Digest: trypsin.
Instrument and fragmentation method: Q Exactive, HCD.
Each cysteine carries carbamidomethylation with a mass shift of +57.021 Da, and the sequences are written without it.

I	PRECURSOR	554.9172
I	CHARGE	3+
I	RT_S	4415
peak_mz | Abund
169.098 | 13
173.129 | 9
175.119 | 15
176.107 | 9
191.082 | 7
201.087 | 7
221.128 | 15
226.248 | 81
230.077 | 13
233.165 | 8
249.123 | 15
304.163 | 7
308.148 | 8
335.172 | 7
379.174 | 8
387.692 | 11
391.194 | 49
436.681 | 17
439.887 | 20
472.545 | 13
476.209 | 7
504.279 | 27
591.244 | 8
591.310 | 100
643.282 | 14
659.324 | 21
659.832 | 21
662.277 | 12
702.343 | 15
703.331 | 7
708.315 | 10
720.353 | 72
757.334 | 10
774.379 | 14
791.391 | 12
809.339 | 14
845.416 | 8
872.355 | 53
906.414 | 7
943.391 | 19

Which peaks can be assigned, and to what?
169.098 b2, 175.119 y1, 201.087 int. AE, 230.077 int. ND, 304.163 y2, 335.172 b4-H3PO4, 391.194 y3, 504.279 y4, 591.310 y5, 643.282 b6, 702.343 y6-H2O, 703.331 y6-NH3, 720.353 y6, 757.334 b7, 774.379 b8-H3PO4, 791.391 y7, 845.416 b9-H3PO4, 872.355 b8, 906.414 y8, 943.391 b9

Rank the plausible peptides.
#1 APPS[Phospho]PLNDAESLSER (confidence 0.98)

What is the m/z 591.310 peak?
The ion y5 accounts for m/z 591.310: the last 5 residues (SLSER), charge 1+.

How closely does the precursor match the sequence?
From the calculated m/z, 554.9172, an error of 0.0 ppm follows.

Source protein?
Phototropin-2 (PHOT2, P93025), residues 6 to 20 (not unique: other genes encoding it, 1).